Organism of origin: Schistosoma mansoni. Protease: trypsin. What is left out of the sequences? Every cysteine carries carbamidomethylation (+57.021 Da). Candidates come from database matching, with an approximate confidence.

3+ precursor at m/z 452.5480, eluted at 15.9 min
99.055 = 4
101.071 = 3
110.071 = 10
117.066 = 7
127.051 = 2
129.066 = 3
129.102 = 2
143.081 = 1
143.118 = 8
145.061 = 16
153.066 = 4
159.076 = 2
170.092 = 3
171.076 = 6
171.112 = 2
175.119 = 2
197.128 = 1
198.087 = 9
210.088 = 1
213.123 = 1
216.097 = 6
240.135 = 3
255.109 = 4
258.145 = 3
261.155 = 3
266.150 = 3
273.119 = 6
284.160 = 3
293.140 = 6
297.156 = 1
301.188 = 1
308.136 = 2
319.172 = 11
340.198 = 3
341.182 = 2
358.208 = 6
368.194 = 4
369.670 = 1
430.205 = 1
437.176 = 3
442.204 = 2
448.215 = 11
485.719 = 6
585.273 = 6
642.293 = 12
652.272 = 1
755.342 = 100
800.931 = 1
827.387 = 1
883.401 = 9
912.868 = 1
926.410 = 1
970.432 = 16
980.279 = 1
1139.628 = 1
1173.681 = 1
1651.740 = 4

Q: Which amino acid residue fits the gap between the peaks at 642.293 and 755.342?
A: The spacing of 113.049 matches proline (P) with oxidation, whose residue mass is 113.048.

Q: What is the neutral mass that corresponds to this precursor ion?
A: Result 1354.622 Da; calc: (m/z − 1.00728) × 3.

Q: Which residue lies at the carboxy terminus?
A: R, arginine.

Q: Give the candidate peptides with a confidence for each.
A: GSAGLSGAP[Oxidation]GHEGSR [90%]

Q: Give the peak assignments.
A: 175.119 [y1]; 319.172 [y3]; 448.215 [y4]; 585.273 [y5]; 293.140 [y5²⁺]; 642.293 [y6]; 755.342 [y7]; 883.401 [y9]; 442.204 [y9²⁺]; 970.432 [y10]; 485.719 [y10²⁺]; 145.061 [b2]; 216.097 [b3]; 273.119 [b4]; 430.205 [y4-H2O]; 127.051 [b2-H2O]; 198.087 [b3-H2O]; 255.109 [b4-H2O]; 368.194 [b5-H2O]; 117.066 [a2]; 101.071 [int. AG-CO]; 129.066 [int. AG]; 143.081 [int. P[Oxidation]G-CO]; 143.118 [int. GL-CO]; 159.076 [int. SA]; 171.076 [int. P[Oxidation]G]; 171.112 [int. GL]; 240.135 [int. GLS-H2O]; 258.145 [int. GLS]; 308.136 [int. P[Oxidation]GH]; 437.176 [int. P[Oxidation]GHE]; 110.071 [Imm-H]

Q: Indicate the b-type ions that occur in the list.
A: b2, b3 and b4.

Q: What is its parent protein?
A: Putative collagen alpha-1(V) chain (A0A3Q0KS63), residues 472 to 486.

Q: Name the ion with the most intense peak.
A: m/z 755.342 is assigned as y7, that is, the last 7 residues (PGHEGSR), charge 1+.